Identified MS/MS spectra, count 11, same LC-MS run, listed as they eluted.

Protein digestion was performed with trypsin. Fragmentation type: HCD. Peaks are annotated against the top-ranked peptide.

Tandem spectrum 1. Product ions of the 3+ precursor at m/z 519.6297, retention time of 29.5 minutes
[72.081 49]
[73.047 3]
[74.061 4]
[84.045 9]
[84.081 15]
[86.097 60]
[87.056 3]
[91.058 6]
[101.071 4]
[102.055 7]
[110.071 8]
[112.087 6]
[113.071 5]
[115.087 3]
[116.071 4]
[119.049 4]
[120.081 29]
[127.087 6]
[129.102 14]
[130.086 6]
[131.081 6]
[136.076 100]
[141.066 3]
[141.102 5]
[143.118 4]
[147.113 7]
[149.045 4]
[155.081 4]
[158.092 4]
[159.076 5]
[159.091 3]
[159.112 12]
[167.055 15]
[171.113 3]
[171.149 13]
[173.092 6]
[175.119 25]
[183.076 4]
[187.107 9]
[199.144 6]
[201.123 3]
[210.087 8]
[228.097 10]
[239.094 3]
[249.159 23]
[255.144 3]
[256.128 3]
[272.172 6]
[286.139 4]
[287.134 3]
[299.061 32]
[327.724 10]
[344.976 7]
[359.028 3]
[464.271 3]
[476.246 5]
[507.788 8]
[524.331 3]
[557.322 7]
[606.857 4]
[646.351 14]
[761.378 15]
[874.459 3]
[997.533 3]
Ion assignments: y1 at 175.12; y2 at 272.17; y5++ at 327.72; y8++ at 464.27; y9++ at 507.79; y10++ at 557.32; y11++ at 606.86; b2 at 159.08; y1-NH3 at 158.09; y2-NH3 at 255.14; y4-NH3 at 524.33; y9-NH3 at 997.53; b2-H2O at 141.07; b3-H2O at 228.10; a2 at 131.08; Imm-V at 72.08; Imm-T at 74.06; Imm-L/I at 86.10; Imm-R-NH3 at 112.09
Peptide: ASSVVVSGTDIIRPR (0.99)
Precursor error: -0.6 ppm | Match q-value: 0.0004
Further peaks fit a co-eluting peptide: YLDGLTAER, 2+, precursor 519.27. Ions: y4 at 476.25; y6 at 646.35; y7 at 761.38; y8 at 874.46

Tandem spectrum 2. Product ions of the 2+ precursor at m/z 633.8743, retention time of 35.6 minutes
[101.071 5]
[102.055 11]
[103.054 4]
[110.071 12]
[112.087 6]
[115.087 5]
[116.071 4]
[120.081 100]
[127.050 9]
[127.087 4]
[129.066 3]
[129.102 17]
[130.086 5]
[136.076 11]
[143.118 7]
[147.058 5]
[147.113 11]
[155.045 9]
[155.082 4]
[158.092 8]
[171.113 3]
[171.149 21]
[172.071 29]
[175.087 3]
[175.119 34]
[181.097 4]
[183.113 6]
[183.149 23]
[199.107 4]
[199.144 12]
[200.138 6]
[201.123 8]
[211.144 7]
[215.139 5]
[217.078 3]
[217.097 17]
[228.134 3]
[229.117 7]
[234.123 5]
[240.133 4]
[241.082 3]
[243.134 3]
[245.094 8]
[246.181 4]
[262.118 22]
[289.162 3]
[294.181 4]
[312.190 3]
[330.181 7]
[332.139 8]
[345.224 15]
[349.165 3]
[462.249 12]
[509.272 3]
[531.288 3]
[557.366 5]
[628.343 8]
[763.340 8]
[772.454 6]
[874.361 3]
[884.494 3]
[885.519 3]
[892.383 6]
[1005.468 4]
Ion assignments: y1 at 147.11; y2 at 246.18; y5 at 557.37; y8 at 772.45; b2 at 172.07; y1-H2O at 129.10; y1-NH3 at 130.09; b2-NH3 at 155.05
Peptide: GNLPLGGTPTIVK (0.90)
Precursor error: -0.2 ppm | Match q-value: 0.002

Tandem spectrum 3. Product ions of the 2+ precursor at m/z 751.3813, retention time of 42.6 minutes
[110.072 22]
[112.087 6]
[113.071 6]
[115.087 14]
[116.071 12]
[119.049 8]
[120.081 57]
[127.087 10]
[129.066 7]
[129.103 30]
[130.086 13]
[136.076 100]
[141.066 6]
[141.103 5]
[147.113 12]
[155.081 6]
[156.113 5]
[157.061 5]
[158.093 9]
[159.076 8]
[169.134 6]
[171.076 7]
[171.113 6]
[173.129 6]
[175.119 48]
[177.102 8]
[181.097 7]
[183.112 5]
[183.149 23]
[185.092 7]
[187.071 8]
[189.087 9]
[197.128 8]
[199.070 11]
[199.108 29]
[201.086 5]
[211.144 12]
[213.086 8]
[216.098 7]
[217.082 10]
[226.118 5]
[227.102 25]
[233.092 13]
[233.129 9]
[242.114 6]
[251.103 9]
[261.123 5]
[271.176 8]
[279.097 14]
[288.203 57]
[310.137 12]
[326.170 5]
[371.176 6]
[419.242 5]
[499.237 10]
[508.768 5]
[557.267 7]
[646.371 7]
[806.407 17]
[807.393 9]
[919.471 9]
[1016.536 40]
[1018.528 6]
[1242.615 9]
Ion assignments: y1 at 175.12; y2 at 288.20; y3 at 419.24; y5 at 646.37; y6 at 806.41; y8 at 1016.54; y8++ at 508.77; b2 at 159.08; y1-NH3 at 158.09; y2-NH3 at 271.18; b2-H2O at 141.07; b3-H2O at 242.11; int(PLC(+57.02)) at 371.18; int(PLC(+57.02)Q) at 499.24; Imm-R-NH3 at 112.09
Peptide: ASTPEPLC(+57.02)QVMLR (0.99)
Precursor error: +3.4 ppm | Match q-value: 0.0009

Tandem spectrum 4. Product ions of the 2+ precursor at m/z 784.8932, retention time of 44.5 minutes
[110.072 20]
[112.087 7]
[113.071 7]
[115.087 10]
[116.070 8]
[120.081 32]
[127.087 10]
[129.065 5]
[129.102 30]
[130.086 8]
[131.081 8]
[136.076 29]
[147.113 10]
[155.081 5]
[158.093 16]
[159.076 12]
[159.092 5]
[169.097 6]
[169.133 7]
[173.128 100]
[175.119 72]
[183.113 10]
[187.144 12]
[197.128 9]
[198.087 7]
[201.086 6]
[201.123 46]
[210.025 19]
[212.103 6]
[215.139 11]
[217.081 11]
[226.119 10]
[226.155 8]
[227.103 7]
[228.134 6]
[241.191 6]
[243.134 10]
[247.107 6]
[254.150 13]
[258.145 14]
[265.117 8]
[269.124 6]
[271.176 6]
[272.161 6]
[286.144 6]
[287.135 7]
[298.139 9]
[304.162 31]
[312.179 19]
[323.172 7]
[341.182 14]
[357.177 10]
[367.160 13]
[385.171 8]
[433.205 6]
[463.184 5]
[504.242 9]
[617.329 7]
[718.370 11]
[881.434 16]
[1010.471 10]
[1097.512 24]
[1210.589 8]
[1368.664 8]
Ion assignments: y1 at 175.12; y2 at 304.16; y3 at 433.21; y4 at 504.24; y5 at 617.33; y6 at 718.37; y7 at 881.43; y8 at 1010.47; y9 at 1097.51; y10 at 1210.59; y12 at 1368.66; b2 at 201.12; b3 at 258.15; y1-NH3 at 158.09; y2-NH3 at 287.14; b2-H2O at 183.11; b4-H2O at 341.18; a2 at 173.13; int(GT-CO) at 131.08; int(GT) at 159.08; int(TL-CO) at 187.14; int(TL-H2O) at 197.13; int(AE) at 201.09; int(TL) at 215.14; int(SE) at 217.08; int(YT-H2O) at 247.11; int(LGT-H2O) at 254.15; int(YT) at 265.12; int(LGT) at 272.16; Imm-R-NH3 at 112.09; Imm-Y at 136.08
Peptide: SLGTLSEYTIAEER (0.99)
Precursor error: -0.7 ppm | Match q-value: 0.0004

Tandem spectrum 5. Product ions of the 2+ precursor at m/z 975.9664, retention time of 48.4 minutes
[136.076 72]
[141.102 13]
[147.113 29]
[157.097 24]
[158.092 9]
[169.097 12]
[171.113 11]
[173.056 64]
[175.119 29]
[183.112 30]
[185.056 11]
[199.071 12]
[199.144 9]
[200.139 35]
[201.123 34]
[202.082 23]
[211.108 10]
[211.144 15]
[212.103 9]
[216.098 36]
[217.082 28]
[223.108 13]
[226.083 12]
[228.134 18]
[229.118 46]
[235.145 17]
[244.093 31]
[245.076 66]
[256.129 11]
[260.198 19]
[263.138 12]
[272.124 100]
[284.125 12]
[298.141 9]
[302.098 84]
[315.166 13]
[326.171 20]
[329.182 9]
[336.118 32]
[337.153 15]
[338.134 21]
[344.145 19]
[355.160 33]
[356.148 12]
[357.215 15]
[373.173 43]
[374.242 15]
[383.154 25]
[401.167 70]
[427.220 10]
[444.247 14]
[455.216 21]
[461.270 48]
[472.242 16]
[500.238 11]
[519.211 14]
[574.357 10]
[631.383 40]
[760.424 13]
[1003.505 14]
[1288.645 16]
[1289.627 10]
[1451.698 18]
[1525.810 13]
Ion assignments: y1 at 147.11; y2 at 260.20; y3 at 374.24; y4 at 461.27; y5 at 574.36; y6 at 631.38; y7 at 760.42; y9 at 1003.51; y12 at 1288.65; y13 at 1451.70; b2 at 157.10; b3 at 272.12; b4 at 401.17; b5 at 500.24; y3-NH3 at 357.22; y4-NH3 at 444.25; b4-H2O at 383.15; a4 at 373.17; a5 at 472.24; int(GDE) at 302.10; int(LSN) at 315.17; int(YGD) at 336.12; int(DEV) at 344.15; Imm-Y at 136.08
Peptide: VGDEVYGDINEEGLSNLK (0.99)
Precursor error: -1.8 ppm | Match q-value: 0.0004

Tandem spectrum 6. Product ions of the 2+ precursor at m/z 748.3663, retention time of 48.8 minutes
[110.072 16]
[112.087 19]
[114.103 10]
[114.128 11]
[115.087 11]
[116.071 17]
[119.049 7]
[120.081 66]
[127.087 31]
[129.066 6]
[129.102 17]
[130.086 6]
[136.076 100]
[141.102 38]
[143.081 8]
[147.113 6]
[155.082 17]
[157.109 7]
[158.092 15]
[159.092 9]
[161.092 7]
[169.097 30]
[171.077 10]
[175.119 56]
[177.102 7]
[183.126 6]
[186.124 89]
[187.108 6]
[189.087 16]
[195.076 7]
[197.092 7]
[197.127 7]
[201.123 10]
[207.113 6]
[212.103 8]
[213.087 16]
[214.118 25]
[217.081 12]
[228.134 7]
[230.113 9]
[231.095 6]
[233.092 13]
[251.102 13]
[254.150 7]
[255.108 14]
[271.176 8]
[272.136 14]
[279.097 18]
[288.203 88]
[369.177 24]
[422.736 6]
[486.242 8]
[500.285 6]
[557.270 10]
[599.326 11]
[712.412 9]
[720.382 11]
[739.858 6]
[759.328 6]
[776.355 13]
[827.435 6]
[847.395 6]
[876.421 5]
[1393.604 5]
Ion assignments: y1 at 175.12; y6 at 720.38; b2 at 272.14; b6 at 776.36; b7 at 847.40; y1-H2O at 157.11; y1-NH3 at 158.09; b2-NH3 at 255.11; b6-NH3 at 759.33; precursor-NH3++ at 739.86; Imm-R-NH3 at 112.09; Imm-F at 120.08
Peptide: RDFLEDAFNVNR (0.90)
Precursor error: -2.3 ppm | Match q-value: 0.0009

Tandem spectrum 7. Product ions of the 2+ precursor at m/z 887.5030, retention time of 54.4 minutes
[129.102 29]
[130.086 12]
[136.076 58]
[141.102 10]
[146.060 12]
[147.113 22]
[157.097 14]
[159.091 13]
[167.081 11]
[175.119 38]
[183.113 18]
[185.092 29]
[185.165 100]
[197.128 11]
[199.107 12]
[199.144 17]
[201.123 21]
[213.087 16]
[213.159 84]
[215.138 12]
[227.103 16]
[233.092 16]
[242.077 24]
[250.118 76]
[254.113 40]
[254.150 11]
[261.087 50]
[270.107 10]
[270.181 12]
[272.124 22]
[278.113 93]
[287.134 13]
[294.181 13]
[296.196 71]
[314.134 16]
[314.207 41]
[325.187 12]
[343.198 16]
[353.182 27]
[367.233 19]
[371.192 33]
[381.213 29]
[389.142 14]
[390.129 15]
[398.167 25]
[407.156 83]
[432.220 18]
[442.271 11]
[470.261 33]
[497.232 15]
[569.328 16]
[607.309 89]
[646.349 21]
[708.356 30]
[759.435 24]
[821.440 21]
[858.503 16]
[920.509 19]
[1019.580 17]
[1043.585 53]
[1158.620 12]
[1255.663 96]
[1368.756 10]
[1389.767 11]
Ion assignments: y1 at 147.11; y2 at 294.18; y3 at 381.21; y5 at 607.31; y6 at 708.36; y7 at 821.44; y8 at 920.51; y9 at 1019.58; y13 at 1389.77; b2 at 213.16; b3 at 314.21; b6 at 569.33; y1-H2O at 129.10; y1-NH3 at 130.09; b3-H2O at 296.20; b4-H2O at 367.23; a2 at 185.17; int(PSS-H2O) at 254.11; int(PSS) at 272.12; int(PES) at 314.13; int(PSSV) at 371.19; int(PSSVV) at 470.26
Peptide: IVTAPSSVVVLTPESFK (0.99)
Precursor error: -0.5 ppm | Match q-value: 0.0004
Further peaks fit a co-eluting peptide: NYELPDGQVITIGAER, 2+, precursor 887.95. Ions: y1 at 175.12; b2 at 278.11; b3 at 407.16; y4 at 432.22; y6 at 646.35; y7 at 759.44; y8 at 858.50; y10 at 1043.59; y12 at 1255.66; y13 at 1368.76

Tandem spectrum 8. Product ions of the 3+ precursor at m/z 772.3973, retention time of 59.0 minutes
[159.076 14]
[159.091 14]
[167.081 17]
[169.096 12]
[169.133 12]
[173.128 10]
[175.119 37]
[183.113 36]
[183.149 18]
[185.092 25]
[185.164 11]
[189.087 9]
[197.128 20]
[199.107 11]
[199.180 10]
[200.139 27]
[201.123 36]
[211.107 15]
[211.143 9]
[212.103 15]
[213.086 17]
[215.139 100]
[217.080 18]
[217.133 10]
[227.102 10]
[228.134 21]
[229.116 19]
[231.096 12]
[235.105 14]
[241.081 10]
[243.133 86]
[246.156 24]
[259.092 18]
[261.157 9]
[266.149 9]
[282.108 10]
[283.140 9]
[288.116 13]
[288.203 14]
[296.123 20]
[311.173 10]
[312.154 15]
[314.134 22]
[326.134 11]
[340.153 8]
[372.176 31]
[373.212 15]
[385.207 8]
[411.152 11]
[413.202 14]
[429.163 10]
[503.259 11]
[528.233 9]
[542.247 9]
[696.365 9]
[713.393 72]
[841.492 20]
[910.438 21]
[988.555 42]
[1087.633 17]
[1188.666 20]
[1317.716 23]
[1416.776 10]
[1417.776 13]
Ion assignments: y1 at 175.12; y2 at 246.16; y5 at 503.26; y7 at 713.39; y8 at 841.49; y9 at 988.56; y10 at 1087.63; y11 at 1188.67; y12 at 1317.72; y13 at 1416.78; b2 at 243.13; b3 at 372.18; y7-NH3 at 696.37; a2 at 215.14; int(PS-H2O) at 167.08; int(TV-CO) at 173.13; int(TV-H2O) at 183.11; int(PL-CO) at 183.15; int(PS) at 185.09; int(SE-CO) at 189.09; int(TV) at 201.12; int(EV-H2O) at 211.11; int(PL) at 211.14; int(DP) at 213.09; int(SE) at 217.08; int(EV) at 229.12; int(ET) at 231.10; int(EE-H2O) at 241.08; int(EE) at 259.09; int(PSE-H2O) at 296.12; int(VDP) at 312.15; int(PSE) at 314.13; int(PSEV) at 413.20; int(DPSE) at 429.16; int(PSEVE) at 542.25; y13 isotope at 1417.78
Peptide: LEEVDPSEVETVFKPLGAEAR (0.99)
Precursor error: +0.4 ppm | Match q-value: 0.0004

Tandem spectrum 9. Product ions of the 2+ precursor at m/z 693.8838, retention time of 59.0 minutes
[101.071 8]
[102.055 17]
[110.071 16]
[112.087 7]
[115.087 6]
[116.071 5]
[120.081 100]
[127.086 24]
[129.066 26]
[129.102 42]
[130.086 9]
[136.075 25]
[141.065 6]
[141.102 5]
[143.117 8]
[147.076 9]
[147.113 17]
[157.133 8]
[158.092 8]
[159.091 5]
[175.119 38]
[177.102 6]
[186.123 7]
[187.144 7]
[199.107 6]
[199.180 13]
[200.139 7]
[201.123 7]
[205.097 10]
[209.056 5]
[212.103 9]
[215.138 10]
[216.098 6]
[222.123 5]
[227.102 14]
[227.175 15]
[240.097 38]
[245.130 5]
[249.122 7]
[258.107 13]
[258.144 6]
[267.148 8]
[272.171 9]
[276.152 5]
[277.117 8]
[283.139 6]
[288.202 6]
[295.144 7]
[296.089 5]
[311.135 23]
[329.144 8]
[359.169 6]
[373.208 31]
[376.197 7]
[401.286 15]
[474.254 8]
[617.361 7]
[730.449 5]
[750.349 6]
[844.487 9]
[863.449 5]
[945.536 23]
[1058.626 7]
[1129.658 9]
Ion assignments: y1 at 175.12; y2 at 288.20; y3 at 401.29; y5 at 617.36; y6 at 730.45; y7 at 844.49; y8 at 945.54; y9 at 1058.63; y10 at 1129.66; b2 at 258.11; b3 at 329.14; y1-NH3 at 158.09; b2-H2O at 240.10; b3-H2O at 311.14; a1 at 102.06; Imm-Q at 101.07; Imm-R-NH3 at 112.09
Peptide: EQAITNLTDLLR (0.99)
Precursor error: +1.2 ppm | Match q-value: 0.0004

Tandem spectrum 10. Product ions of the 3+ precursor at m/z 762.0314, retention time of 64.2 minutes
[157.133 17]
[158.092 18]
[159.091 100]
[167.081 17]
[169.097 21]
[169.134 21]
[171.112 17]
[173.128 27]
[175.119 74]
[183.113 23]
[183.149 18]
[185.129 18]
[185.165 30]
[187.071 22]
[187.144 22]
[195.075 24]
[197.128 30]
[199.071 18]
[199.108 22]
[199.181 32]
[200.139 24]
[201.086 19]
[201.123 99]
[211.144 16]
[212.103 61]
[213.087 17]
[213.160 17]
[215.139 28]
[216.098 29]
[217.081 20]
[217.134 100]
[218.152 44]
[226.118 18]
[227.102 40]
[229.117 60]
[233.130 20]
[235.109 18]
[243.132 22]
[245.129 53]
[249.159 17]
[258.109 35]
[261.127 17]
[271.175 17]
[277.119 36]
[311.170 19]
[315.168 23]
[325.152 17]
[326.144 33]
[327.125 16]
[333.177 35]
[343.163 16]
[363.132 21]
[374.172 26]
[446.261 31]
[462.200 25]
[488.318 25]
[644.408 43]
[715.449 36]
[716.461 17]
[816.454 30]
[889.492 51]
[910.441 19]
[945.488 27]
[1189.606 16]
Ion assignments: y2 at 218.15; y3 at 333.18; y4 at 446.26; y8 at 816.45; y9 at 945.49; y11 at 1189.61; b3 at 315.17; b4 at 462.20; y2-H2O at 200.14; y2-NH3 at 201.12; y5-H2O++ at 271.18; b2-H2O at 169.10
Peptide: VSQM(+15.99)IEDFEPFEGEALLDAK (0.90)
Precursor error: +4.7 ppm | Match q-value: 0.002

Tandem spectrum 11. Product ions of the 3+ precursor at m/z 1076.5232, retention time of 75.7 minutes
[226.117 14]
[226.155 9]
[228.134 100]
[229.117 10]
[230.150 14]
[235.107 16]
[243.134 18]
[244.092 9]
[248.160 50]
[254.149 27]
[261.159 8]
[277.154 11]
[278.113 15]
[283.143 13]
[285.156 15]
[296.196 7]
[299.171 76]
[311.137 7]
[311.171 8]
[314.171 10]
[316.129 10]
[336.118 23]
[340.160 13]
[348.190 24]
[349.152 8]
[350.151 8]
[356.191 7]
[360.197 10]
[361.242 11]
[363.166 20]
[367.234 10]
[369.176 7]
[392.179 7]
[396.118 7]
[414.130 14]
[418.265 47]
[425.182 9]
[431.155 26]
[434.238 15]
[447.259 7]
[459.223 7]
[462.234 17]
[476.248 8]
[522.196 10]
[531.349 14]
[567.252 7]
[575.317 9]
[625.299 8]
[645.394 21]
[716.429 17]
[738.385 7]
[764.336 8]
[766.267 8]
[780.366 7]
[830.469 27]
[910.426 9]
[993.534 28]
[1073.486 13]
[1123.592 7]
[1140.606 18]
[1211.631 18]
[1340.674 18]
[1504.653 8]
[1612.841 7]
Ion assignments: y2 at 248.16; y3 at 361.24; y4 at 418.27; y5 at 531.35; y6 at 645.39; y7 at 716.43; y8 at 830.47; y9 at 993.53; y10 at 1140.61; y11 at 1211.63; y12 at 1340.67; b2 at 228.13; b3 at 299.17; b4 at 462.23; b5 at 575.32; b6 at 738.39; b8 at 910.43; b9 at 1073.49; y2-H2O at 230.15; a4 at 434.24; int(DI) at 229.12; int(AY) at 235.11; int(IE) at 243.13; int(YL) at 277.15; int(YN) at 278.11; int(FY-CO) at 283.14; int(NLG) at 285.16; int(FY) at 311.14; int(IEA) at 314.17; int(WE) at 316.13; int(YDG) at 336.12; int(AYL) at 348.19; int(YNA) at 349.15; int(YW) at 350.15; int(ANLG) at 356.19; int(QAY) at 363.17; int(LYD) at 392.18; int(FYN) at 425.18; int(WED) at 431.16; int(QAYL) at 476.25; int(DGYW) at 522.20
Peptide: VQAYLYDGYWEDIGTIEAFYNANLGITK (0.99)
Precursor error: -0.7 ppm | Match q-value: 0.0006